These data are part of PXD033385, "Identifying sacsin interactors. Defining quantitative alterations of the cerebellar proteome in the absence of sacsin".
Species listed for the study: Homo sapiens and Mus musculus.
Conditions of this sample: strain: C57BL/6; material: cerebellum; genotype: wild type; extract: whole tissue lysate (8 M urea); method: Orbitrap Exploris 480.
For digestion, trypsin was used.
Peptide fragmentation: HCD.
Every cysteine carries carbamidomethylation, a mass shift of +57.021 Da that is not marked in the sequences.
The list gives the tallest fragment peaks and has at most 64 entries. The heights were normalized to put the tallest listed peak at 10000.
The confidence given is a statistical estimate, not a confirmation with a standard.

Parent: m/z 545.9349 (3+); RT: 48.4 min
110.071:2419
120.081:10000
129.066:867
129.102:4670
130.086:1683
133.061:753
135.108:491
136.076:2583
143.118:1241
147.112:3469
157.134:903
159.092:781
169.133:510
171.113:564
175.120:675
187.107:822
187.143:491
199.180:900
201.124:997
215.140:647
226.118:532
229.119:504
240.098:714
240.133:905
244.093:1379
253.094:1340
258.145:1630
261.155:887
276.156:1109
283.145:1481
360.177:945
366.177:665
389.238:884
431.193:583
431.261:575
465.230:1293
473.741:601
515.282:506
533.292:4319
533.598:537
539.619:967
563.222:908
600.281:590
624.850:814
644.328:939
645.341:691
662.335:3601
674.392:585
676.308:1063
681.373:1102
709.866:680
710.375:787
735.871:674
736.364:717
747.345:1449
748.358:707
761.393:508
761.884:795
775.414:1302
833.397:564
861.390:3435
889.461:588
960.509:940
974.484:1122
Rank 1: FYDHLANLEGSLEK
How sure: 90%
Next best: n/a
Modifications: none | Theoretical neutral mass: 1634.7940 Da | Error: -6.8 ppm | Intensity explained: 68% | Backbone bonds with an ion: 9 of 13 | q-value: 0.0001 | Source protein: NFX1-type zinc finger-containing protein 1 (Znfx1, Q8R151) | Residues: 1700-1713 | Protein's organism: Mus musculus
Fragment matches:
immonium H 110.071
immonium F 120.081
y1-H2O+ 129.102
y1-NH3+ 130.086
immonium Y 136.076
y1+ 147.112
SL internal 201.124
DH internal 253.094
y2-H2O+ 258.145
y2+ 276.156
a2+ 283.145
DHL internal 366.177
y3+ 389.238
b7++ 431.193
y5-H2O+ 515.282
y5+ 533.292
b4+ 563.222
y6-H2O+ 644.328
y6+ 662.335
b5+ 676.308
y13-H2O++ 735.871
y13-NH3++ 736.364
b6+ 747.345
y7+ 775.414
a7+ 833.397
b7+ 861.390
y8+ 889.461
y9+ 960.509
b8+ 974.484